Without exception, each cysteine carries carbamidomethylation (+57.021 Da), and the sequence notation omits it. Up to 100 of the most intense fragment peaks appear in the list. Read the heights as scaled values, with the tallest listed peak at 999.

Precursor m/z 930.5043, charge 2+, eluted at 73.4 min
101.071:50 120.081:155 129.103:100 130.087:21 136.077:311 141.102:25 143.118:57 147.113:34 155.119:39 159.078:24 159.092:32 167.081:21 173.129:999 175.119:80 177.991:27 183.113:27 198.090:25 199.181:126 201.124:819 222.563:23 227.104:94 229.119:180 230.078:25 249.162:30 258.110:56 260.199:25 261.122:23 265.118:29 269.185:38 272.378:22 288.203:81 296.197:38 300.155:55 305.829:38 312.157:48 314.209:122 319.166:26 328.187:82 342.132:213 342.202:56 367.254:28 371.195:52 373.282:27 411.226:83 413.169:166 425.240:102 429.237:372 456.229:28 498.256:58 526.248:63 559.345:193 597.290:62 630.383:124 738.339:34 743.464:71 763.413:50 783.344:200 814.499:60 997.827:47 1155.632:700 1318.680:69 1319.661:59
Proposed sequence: TVLDIYPEDALAGEILK
Confidence: firm
Other candidates: nothing close
Formula: C85H138N18O28
Calculated monoisotopic mass: 1858.9928 Da
Precursor error: +0.7 ppm
Cleavages seen: 12 of 16
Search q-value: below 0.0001
Protein: Tetratricopeptide repeat protein (HMPREF9195_01247, A0AA87NM60)
Position in protein: 359-375
Residues whose order the peaks leave open: T1-V2, P7-D9, G13-E14
Fragment matches: y1-H2O (129.103), y1-NH3 (130.087), immonium Y (136.077), y1 (147.113), a2 (173.129), b2-H2O (183.113), b2 (201.124), PE internal (227.104), LD internal (229.119), AGE internal (258.110), y2 (260.199), YP internal (261.122), b3-H2O (296.197), DAL internal (300.155), b3 (314.209), VLD internal (328.187), PED internal (342.132), LDI internal (342.202), DALA internal (371.195), y3 (373.282), b4-H2O (411.226), PEDA internal (413.169), b4 (429.237), PEDAL internal (526.248), y5 (559.345), PEDALA internal (597.290), y6 (630.383), y7 (743.464), y8 (814.499), y11 (1155.632), y12 (1318.680)

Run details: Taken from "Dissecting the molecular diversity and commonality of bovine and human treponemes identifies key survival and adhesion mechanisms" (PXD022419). Recorded for this sample: material: cell pellet. Digested with trypsin. Run on Q Exactive.